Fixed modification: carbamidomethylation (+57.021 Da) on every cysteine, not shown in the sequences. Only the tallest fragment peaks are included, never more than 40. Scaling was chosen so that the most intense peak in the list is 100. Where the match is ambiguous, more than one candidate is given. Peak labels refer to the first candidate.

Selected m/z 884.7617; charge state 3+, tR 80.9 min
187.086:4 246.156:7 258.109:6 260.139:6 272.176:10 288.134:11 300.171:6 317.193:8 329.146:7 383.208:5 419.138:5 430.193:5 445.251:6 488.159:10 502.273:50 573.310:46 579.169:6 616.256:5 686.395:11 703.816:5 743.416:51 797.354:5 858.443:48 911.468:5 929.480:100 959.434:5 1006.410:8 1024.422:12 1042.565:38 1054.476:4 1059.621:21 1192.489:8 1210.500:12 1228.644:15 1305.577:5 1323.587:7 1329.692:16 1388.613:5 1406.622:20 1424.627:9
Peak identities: 929.480 is y10, 743.416 is y8, 502.273 is y5, 858.443 is y9, 573.310 is y6, 1042.565 is y11, 1406.622 is b14-H2O, 1329.692 is y13, 1228.644 is y12, 1024.422 is b11, 1210.500 is b12, 686.395 is y7, 288.134 is internal TW, 272.176 is internal WL-CO, 1424.627 is b14, 1006.410 is b11-H2O, 317.193 is y3, 1192.489 is b12-H2O, 329.146 is b4-H2O, 246.156 is y2, 1323.587 is b13, 258.109 is b3-H2O, 445.251 is y4, 260.139 is internal TW-CO, 300.171 is internal WL, 616.256 is b7-H2O, 911.468 is y10-H2O, 430.193 is b5-H2O, 1305.577 is b13-H2O
Peptide candidates:
1. TSSATGEGFDAWLTWIADGLAGQAAR	almost certain, 99%
Precursor mass error: +0.6 ppm
Matched intensity: 88%
Backbone bonds with an ion: 14 of 25
Protein match: Hydrogenase maturation factor HypB (hypB2, Q7WXM8)
Neutral mass: 2651.263 Da
Residues the ladder does not order: T1-A11, A25-R26

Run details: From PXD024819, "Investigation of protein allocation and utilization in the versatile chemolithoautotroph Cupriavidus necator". The sample analysed here came from Cupriavidus necator H16. The study asks how the chemolithoautotroph Cupriavidus necator H16 allocates its proteome across growth conditions. Cells were grown in chemostats limited by fructose, formate, succinate or ammonium, with the dilution (growth) rate raised stepwise from 0.05 to 0.25 per hour. Steady-state proteomes were quantified label-free and used to constrain a resource balance analysis model. Experimental condition: strain: H16 (DSM 428); genome: GCA_000009285.2; material: whole cells; setting: chemostat steady state; medium: minimal medium, ammonium limitation (fructose carbon source); dilution rate: 0.20 per hour. Digestion of the proteins employed trypsin. The measurements used Q Exactive HF as the mass spectrometer and HCD for fragmentation.